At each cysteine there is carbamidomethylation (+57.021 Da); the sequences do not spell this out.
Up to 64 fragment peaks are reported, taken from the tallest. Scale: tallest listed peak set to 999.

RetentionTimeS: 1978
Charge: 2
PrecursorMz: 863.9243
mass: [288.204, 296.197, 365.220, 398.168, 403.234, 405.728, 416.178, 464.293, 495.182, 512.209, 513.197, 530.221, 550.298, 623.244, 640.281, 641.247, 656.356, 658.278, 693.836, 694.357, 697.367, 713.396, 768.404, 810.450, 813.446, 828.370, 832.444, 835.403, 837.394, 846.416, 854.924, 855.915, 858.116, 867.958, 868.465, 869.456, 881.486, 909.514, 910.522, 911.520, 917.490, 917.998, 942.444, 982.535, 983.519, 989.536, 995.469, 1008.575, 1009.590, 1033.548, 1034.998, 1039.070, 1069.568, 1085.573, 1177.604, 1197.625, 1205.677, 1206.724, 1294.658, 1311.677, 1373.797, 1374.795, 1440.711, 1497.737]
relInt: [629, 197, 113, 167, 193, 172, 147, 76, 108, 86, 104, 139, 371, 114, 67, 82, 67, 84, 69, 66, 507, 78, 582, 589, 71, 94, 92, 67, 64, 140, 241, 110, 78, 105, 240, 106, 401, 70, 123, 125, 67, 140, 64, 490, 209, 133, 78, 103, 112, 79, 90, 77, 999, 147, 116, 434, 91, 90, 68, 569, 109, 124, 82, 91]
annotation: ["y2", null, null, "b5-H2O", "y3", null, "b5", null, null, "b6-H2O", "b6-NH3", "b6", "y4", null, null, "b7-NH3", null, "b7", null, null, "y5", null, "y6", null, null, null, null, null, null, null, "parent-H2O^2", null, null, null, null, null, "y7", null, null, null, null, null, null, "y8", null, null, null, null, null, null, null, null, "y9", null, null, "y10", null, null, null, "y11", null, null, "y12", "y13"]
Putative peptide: AGTGENQSTLAFFDLR
Match confidence: confident
Calculated mass: 1725.8322 Da
Mass error: +1.1 ppm
Bond coverage: 12 of 15
Protein: Non-ribosomal peptide synthase MxcG (MXAN_3643, Q1D693)
Position in protein: 1374-1389
Species: Myxococcus xanthus
Precursor neutral mass: 1725.834 Da
Order not fixed by the main ion series: A1-T3, L15-R16

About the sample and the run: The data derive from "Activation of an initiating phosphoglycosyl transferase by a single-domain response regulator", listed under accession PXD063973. Sample origin: Myxococcus xanthus DK 1622. The sample: strain: DK1622 background; material: cells. Digest: trypsin. The fragmentation method was HCD, and the measurements were made on Orbitrap Exploris 480.